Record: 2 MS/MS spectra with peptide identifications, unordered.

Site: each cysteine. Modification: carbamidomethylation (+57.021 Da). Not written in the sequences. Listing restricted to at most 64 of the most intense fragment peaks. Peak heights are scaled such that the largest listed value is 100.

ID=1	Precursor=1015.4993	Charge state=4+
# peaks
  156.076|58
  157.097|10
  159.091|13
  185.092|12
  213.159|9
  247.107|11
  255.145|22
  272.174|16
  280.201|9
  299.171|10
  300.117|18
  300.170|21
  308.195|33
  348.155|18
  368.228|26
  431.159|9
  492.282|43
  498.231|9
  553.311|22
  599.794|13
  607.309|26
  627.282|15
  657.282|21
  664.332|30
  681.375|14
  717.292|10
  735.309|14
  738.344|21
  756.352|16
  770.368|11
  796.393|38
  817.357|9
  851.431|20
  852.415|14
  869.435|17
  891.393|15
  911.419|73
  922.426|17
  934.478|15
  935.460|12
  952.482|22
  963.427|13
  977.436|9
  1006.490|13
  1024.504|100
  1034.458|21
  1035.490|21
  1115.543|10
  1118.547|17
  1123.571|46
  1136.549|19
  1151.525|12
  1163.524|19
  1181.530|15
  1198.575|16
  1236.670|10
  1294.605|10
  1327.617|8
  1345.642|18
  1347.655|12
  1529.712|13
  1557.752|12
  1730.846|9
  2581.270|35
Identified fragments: 156.076 is y(1); 255.145 is y(2); 368.228 is y(3); 553.311 is y(5); 796.393 is y(7); 911.419 is y(8); 1024.504 is y(9); 1123.571 is y(10); 1730.846 is y(15); 2581.270 is y(23); 300.170 is b(2); 963.427 is b(8); 1034.458 is b(9); 1181.530 is b(10); 1294.605 is b(11); 1006.490 is y(9)-H2O; 498.231 is b(4)-H2O; 817.357 is b(7)-H2O; 1163.524 is b(10)-H2O; 272.174 is a(2); 157.097 is internal PS-CO; 185.092 is internal PS; 213.159 is internal LV; 299.171 is internal GQL; 300.117 is internal PSD; 308.195 is internal PPL; 431.159 is internal PSDM; 492.282 is internal PSPPL; 607.309 is internal PPLPSD; 159.091 is W immonium
Suggested sequence: LWESMSTQAFLPSPPLPSDMLTYTELVLDDQGQLVH [90%]
PTMs: none; From protein: Acetyl-CoA carboxylase 1 (ACACA, Q13085); Protein positions: 1612-1647; Cleavage: one end was not made by the enzyme; Residues whose order the peaks leave open: L1-W2, E3-Q8, P12-S13, P14-L21, T22-L26, D30-Q31, G32-Q33

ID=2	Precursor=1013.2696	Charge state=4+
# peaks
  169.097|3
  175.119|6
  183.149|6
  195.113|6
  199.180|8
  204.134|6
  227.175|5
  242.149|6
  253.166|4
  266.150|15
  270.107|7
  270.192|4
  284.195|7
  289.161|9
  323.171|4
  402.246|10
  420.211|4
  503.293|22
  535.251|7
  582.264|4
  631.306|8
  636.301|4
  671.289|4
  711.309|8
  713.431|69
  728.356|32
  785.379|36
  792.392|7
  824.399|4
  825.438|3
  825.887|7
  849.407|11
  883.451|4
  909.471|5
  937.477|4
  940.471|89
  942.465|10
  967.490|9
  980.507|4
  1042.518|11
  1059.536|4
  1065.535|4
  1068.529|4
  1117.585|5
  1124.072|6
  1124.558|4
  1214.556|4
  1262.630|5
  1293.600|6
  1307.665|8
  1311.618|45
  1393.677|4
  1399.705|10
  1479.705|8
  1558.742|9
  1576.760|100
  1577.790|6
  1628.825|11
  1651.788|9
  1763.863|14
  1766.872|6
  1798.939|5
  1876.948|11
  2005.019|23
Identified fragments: 204.134 is y(2); 420.211 is y(4); 631.306 is y(6); 728.356 is y(7); 785.379 is y(8); 1042.518 is y(11); 1214.556 is y(13); 1311.618 is y(14); 1479.705 is y(16); 1576.760 is y(17); 270.192 is b(2); 825.438 is b(7); 940.471 is b(8); 1262.630 is b(12); 1393.677 is b(13); 825.887 is b(15)++; 1763.863 is b(16); 1876.948 is b(17); 967.490 is b(18)++; 2005.019 is b(19); 1059.536 is b(20)++; 1124.072 is b(21)++; 1293.600 is y(14)-H2O; 1558.742 is y(17)-H2O; 253.166 is b(2)-NH3; 175.119 is b(3)-H2O++; 169.097 is internal PA; 195.113 is internal PP; 199.180 is internal LL-CO; 227.175 is internal LL; 242.149 is internal LGA; 266.150 is internal PPA; 270.107 is internal PGD; 284.195 is internal LLG; 323.171 is internal PPGA; 535.251 is internal PPAPGD; 671.289 is internal PEESLD
Suggested sequence: LRPEESLDPPGAMQELLGALEP[Oxidation]LPPAPGDTGVGPPNSEGK at M+1 [85%]
PTMs: oxidation on P22; From protein: Proline-rich protein 12 (PRR12, Q9ULL5); Protein positions: 868-907; Residues whose order the peaks leave open: L1-R2, P3-L7, P9-A12, Q14-E15, P22-L23, P25-A26, G28-D29, T30-V32, P35-N36, S37-E38, G39-K40

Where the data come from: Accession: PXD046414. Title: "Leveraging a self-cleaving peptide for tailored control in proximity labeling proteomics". The specimen is from Homo sapiens. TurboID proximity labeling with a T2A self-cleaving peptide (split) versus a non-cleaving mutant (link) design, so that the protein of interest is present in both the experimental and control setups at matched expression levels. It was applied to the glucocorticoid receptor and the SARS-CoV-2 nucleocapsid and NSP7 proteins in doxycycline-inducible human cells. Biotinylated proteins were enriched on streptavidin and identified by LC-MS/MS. Experimental condition: material: cells; extract: streptavidin pull-down of biotinylated proteins. Peptides were produced with trypsin as the protease. Mass spectrometer: Q Exactive HF. Multiply charged fragments may be listed at their singly charged m/z, since the data were charge-deconvoluted.